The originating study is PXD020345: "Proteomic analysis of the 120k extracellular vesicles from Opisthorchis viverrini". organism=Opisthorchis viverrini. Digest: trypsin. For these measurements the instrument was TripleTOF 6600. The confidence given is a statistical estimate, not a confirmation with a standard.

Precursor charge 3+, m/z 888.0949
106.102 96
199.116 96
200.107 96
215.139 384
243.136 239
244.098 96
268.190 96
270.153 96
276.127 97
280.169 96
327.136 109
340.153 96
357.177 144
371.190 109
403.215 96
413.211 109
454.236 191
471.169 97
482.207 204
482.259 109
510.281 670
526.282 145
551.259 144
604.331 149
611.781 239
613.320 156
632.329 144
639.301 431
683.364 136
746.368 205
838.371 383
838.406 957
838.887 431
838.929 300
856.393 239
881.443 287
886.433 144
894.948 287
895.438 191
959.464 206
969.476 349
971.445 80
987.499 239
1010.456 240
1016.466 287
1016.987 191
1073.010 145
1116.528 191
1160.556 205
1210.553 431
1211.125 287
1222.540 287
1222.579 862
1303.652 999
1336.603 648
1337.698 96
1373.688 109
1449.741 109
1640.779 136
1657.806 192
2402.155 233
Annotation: 510.281 -> y4, 881.443 -> y7, 1222.579 -> y10, 611.781 -> y10^2, 1336.603 -> y11, 838.406 -> y14^2, 894.948 -> y15^2, 1016.466 -> y17^2, 1073.010 -> y18^2, 1116.528 -> y19^2, 243.136 -> b2, 746.368 -> b7, 987.499 -> b9, 1657.806 -> y14-H2O, 886.433 -> y15-NH3^2, 2402.155 -> y21-H2O, 413.211 -> b4-H2O, 613.320 -> b6-H2O, 856.393 -> b8-H2O, 969.476 -> b9-H2O, 215.139 -> a2, 357.177 -> int. IDQ, 471.169 -> int. PDEE
Best candidate: LETSSIDQLPELNPDEELEPHTR
Assignment confidence: 0.99
Next best: none close
Monoisotopic mass: 2661.2770 Da
Share of listed intensity explained: 49%
Bonds covered: 11 of 22
Measured neutral mass: 2661.263 Da